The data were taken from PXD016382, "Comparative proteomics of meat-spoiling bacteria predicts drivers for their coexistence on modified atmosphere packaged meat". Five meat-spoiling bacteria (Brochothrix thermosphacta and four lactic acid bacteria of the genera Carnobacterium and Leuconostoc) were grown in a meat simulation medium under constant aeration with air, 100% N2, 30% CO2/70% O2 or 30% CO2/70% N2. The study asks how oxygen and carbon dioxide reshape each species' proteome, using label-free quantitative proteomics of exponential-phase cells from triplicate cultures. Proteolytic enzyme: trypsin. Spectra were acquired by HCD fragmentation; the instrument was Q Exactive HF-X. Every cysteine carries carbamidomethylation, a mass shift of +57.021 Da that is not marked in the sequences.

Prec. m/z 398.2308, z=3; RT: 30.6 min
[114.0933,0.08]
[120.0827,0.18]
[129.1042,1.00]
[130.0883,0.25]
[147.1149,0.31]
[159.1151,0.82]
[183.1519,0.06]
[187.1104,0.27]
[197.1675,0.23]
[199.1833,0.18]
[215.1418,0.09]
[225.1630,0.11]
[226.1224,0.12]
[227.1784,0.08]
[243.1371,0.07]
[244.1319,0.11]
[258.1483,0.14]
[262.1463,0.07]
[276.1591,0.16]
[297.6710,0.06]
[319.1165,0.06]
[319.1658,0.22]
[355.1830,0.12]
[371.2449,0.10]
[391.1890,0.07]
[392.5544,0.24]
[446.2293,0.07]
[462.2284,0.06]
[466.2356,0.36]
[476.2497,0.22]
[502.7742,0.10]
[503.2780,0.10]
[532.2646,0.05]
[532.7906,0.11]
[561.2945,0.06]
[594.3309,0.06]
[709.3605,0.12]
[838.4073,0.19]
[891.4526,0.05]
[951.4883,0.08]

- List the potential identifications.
  - KILEDKFGDK	firm

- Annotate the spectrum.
  120.0827: F immonium
129.1042: y(1)-H2O
130.0883: y(1)-NH3
147.1149: y(1)
199.1833: internal IL-CO
215.1418: internal LE-CO
225.1630: b(2)-NH3
227.1784: internal IL
243.1371: internal LE
244.1319: y(2)-H2O
262.1463: y(2)
297.6710: y(5) 2+
319.1658: y(3)
355.1830: y(6) 2+
392.5544: precursor-NH3 3+
466.2356: y(4)
476.2497: y(8) 2+
532.7906: y(9) 2+
594.3309: y(5)
709.3605: y(6)
838.4073: y(7)
951.4883: y(8)

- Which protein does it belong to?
  peptidylprolyl isomerase (BTBSAS_90081, A0A1D2KYS8, Brochothrix thermosphacta), residues 67 to 76.

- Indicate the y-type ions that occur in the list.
  y1, y2, y3, y4, y5, y6, y7, y8 and y9.

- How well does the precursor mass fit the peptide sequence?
  Calculated m/z 398.2239 implies an error of +17.3 ppm.